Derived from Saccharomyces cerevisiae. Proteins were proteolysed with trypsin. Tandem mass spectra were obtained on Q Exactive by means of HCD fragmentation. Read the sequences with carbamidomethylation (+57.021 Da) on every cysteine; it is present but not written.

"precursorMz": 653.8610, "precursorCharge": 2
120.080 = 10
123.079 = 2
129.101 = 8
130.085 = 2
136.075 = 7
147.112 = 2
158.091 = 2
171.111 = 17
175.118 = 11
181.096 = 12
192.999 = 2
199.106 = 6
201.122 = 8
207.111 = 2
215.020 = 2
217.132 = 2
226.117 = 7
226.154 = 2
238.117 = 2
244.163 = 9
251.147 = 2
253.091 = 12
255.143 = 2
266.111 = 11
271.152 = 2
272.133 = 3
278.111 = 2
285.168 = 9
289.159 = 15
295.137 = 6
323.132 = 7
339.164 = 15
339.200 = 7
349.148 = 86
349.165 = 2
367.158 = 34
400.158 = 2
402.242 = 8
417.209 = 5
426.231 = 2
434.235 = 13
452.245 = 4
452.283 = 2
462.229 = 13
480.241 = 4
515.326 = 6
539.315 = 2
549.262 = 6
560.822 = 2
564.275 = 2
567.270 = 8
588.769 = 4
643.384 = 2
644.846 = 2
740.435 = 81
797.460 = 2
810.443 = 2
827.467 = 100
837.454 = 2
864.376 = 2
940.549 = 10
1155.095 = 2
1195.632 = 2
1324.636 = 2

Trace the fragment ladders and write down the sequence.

The precursor ion at m/z 653.8610 carries charge 2+, so its neutral mass is 1305.707 Da.

Start at 19.018 (water plus a proton) and follow the y series from the C-terminus:
y1 175.118: +156.100 = R
y2 289.159: +114.041 = N
y3 402.242: +113.083 = L/I
y4 515.326: +113.084 = L/I
y5 643.384: +128.058 = Q
y6 740.435: +97.051 = P
y7 827.467: +87.032 = S
y8 940.549: +113.082 = L/I
From the last y ion up to MH+: 366.17 = unidentified residues

The b ladder begins at 1.007 (a proton) and is read from the N-terminus:
b ion 266.111: +265.104 = maybe H + Q; order not shown
b ion 367.158: +101.047 = T
b ion 480.241: +113.083 = L/I
b ion 567.270: +87.029 = S

What the steps support is <gap 265.104>TLSPQLLNR; they leave the rest open. Leu and Ile weigh the same, so both are written L.

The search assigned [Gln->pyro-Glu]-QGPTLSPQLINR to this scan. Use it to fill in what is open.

The gap of 265.104 is [Gln->pyro-Glu]-QGP, calculated 265.106.
Its calculated mass is 1305.704 Da, and the precursor gives 1305.707.

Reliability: very strong, 99%
Fragment matches: 158.091: y1-NH3, 171.111: internal-PT-CO, 175.118: y1, 181.096: internal-PT-H2O, 199.106: internal-PT, 201.122: internal-LS, 226.117: internal-PQ, 238.117: a3, 266.111: b3, 272.133: y2-NH3, 289.159: y2, 339.164: a4, 339.200: internal-PQL, 349.148: b4-H2O, 367.158: b4, 402.242: y3, 426.231: internal-LSPQ, 452.245: a5, 452.283: internal-PQLI, 462.229: b5-H2O, 480.241: b5, 515.326: y4, 549.262: b6-H2O, 560.822: y10-H2O^2+, 567.270: b6, 643.384: y5, 644.846: prec-H2O^2+, 740.435: y6, 810.443: y7-NH3, 827.467: y7, 940.549: y8